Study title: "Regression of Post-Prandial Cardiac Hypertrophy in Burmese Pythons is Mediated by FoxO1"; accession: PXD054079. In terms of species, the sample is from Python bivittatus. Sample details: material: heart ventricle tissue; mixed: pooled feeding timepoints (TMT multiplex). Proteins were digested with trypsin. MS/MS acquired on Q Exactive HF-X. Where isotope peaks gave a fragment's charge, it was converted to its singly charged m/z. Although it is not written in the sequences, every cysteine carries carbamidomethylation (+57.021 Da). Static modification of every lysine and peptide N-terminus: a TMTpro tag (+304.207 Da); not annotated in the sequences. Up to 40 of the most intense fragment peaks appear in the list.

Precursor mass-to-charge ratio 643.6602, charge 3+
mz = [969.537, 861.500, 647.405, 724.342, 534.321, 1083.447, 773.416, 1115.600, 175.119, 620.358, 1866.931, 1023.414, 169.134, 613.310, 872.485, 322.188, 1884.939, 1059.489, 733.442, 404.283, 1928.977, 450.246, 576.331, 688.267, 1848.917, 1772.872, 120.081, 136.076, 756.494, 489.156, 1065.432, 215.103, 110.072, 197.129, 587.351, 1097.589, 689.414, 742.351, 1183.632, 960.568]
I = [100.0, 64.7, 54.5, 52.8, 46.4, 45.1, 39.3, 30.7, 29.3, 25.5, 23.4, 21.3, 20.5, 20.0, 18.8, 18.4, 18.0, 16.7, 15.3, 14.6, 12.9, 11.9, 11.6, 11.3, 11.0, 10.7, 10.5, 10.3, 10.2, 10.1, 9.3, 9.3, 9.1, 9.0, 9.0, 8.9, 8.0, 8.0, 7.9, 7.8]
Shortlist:
1) VTDLIPGYEYQFR plus an aluminium ion in place of three protons (+23.958 Da), site not determined | fairly confident
Taxon: Python bivittatus
Measured neutral mass: 1927.959 Da
Marked peaks: 120.08: imm. F, 136.08: imm. Y, 175.12: y1, 322.19: y2, 404.28: b1, 450.25: y3, 613.31: y4, 620.36: b3, 733.44: b4, 1065.43: y8-H2O, 1083.45: y8, 1928.98: precursor